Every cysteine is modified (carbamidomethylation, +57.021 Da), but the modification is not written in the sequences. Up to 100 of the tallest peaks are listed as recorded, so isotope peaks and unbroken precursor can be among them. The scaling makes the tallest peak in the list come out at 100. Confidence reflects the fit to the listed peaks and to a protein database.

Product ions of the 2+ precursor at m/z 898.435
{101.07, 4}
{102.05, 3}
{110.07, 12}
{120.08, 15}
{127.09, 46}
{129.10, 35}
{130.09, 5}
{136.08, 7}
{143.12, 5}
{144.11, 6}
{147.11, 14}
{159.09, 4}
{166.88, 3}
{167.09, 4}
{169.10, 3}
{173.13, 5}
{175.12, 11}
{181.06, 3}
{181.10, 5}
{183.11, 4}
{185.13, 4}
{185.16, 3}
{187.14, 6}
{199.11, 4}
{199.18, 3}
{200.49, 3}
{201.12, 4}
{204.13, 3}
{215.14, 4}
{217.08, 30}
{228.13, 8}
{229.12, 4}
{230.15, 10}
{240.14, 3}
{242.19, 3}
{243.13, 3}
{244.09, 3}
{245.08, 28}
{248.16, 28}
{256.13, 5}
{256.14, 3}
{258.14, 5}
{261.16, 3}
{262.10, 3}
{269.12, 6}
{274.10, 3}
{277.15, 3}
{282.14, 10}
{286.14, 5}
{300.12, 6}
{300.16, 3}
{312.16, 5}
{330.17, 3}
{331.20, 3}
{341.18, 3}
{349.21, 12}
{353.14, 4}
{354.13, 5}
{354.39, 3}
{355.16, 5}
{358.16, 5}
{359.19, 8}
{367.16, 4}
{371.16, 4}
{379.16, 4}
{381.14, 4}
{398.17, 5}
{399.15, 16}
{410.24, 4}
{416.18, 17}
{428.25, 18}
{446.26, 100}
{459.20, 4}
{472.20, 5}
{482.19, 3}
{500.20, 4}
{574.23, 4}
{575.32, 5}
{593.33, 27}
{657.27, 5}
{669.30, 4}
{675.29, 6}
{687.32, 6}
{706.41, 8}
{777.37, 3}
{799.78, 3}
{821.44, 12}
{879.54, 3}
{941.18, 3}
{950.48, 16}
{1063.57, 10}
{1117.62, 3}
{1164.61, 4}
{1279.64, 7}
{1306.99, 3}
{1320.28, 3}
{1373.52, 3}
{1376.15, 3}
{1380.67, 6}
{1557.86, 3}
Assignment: (carb)-DEKTDTLEDLFPTTK
Confidence: more likely than not, 80%
Other candidates: DEK(carb)TDTLEDLFPTTK, less likely, 15%
Too few site-determining ions to place the modification firmly.
From protein: X-ray repair cross-complementing protein 5 (XRCC5, P13010) | Species: Homo sapiens | Observed mass: 1794.855 Da
Identified fragments for the first candidate: 446.26 y4; 129.10 y1-H2O; 217.08 int TD; 248.16 y2; 245.08 int ED; 593.33 y5; 428.25 y4-H2O; 416.18 b3; 950.48 y8; 399.15 b3-NH3; 120.08 imm. F; 147.11 y1; 349.21 y3; 821.44 y7; 230.15 y2-H2O; 1063.57 y9; 282.14 int PTT-H2O; 359.19 int EKT; 706.41 y6; 1279.64 y11; 187.14 int TL-CO; 312.16 int DTL-H2O; 358.16 int LED; 181.10 int PT-H2O; 398.17 b3-H2O; 258.14 int EK; 130.09 y1-NH3; 575.32 y5-H2O; 199.11 int PT; 500.20 b4-NH3; 201.12 int DL-CO; 229.12 int DL; 215.14 int TL; 1164.61 y10; 261.16 int LF; 240.14 int EK-H2O; 243.13 int LE; 331.20 y3-H2O; 330.17 int DTL; 102.05 imm. E; 341.18 int EKT-H2O; 300.16 int PTT

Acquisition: Organism of origin: Homo sapiens. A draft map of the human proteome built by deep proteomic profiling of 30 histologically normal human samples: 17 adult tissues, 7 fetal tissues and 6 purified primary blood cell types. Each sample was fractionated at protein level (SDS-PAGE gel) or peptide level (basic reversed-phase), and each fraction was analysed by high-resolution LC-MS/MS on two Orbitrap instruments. Sample details: clinical group: histologically normal; time: adult; material: CD4+ T cells; extract: SDS-PAGE gel protein fractionation; method: gel fractionation, LTQ Orbitrap Velos; fraction: 33. The sample was digested using trypsin. Dissociation method: HCD.